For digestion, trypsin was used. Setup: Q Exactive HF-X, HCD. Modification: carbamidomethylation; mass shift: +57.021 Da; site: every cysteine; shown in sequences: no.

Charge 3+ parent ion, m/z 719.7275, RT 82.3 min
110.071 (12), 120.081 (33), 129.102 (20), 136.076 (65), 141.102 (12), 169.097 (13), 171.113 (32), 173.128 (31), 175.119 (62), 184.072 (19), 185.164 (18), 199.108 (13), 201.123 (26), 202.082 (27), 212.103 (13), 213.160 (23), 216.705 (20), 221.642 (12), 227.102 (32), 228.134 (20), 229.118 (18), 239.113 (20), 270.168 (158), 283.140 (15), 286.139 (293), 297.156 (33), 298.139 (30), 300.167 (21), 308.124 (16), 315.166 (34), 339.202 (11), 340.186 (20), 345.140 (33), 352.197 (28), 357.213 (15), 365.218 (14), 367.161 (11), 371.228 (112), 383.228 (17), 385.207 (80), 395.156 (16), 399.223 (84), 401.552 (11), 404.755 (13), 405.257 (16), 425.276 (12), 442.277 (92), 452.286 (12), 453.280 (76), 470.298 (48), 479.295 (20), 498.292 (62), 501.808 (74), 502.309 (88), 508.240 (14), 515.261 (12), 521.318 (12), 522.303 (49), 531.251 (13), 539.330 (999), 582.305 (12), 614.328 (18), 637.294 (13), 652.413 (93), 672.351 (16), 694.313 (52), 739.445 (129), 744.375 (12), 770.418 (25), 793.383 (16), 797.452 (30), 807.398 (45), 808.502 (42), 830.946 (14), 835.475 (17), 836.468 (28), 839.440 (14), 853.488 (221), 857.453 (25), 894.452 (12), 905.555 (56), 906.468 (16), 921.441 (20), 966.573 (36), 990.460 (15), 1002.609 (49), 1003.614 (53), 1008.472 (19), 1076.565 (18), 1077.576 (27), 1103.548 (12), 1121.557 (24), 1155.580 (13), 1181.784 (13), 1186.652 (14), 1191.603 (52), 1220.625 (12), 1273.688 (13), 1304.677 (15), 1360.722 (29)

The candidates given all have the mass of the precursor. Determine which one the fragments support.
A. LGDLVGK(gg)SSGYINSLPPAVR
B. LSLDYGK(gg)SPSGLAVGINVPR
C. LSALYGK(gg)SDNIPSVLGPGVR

Answer A: LGDLVGK(gg)SSGYINSLPPAVR. Matched b and y ions by option: 19 for A, 2 for B and 2 for C.

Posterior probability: 0.99
Fragment matches: immonium Y (136.08), PA-CO internal (141.10), PA internal (169.10), b2 (171.11), SL-CO internal (173.13), y1 (175.12), NS-H2O internal (184.07), LV-CO internal (185.16), SL internal (201.12), NS internal (202.08), LV internal (213.16), y4++ (221.64), IN internal (228.13), DL internal (229.12), y5++ (270.17), b3 (286.14), INS-H2O internal (297.16), GK(gg) internal (300.17), SGY internal (308.12), INS internal (315.17), PPAV internal (365.22), a4 (371.23), GDLV internal (385.21), SSGY internal (395.16), b4 (399.22), y4 (442.28), a5 (470.30), b5 (498.29), y5-NH3 (522.30), y5 (539.33), y6 (652.41), y13-NH3++ (672.35), y7 (739.45), b14-H2O++ (744.38), b7 (797.45), y8-H2O (835.48), y8-NH3 (836.47), y8 (853.49), y9 (966.57), y11 (1186.65), b11 (1191.60), y12 (1273.69), b12 (1304.68), y13 (1360.72)